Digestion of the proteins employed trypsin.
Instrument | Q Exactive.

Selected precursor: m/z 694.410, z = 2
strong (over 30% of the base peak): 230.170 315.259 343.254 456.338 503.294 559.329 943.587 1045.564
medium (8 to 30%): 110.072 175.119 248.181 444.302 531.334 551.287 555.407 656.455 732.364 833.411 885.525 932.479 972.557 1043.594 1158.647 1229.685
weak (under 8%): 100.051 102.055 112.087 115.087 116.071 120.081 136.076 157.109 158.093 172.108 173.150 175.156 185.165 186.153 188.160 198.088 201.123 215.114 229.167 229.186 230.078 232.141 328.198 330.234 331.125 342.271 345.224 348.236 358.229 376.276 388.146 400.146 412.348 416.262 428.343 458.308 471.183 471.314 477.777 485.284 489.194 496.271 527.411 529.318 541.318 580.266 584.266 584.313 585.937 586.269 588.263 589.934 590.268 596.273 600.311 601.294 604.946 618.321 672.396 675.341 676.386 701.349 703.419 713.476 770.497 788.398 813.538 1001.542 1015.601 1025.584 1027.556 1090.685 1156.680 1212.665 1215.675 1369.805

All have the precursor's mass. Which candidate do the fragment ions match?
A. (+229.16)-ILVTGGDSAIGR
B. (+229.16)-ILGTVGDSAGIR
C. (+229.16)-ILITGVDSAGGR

A, that is, (+229.16)-ILVTGGDSAIGR. Match counts for b and y ions: 21 for A, 15 for B and 7 for C.

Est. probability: 0.99
Peaks accounted for: 112.087 immonium R-NH3; 157.109 y_1-H2O; 158.093 y_1-NH3; 175.119 y_1; 201.123 int(VT); 215.114 y_2-NH3; 230.078 int(GGD); 230.170 cleaved tag; 232.141 y_2; 315.259 a_1; 328.198 y_3-NH3; 331.125 int(TGGD); 343.254 b_1; 345.224 y_3; 416.262 y_4; 428.343 a_2; 456.338 b_2; 485.284 y_5-H2O; 503.294 y_5; 527.411 a_3; 555.407 b_3; 600.311 y_6-H2O; 601.294 y_6-NH3; 618.321 y_6; 656.455 b_4; 675.341 y_7; 713.476 b_5; 732.364 y_8; 770.497 b_6; 833.411 y_9; 885.525 b_7; 932.479 y_10; 972.557 b_8; 1015.601 a_9; 1025.584 b_9-H2O; 1027.556 y_11-H2O; 1043.594 b_9; 1045.564 y_11; 1156.680 b_10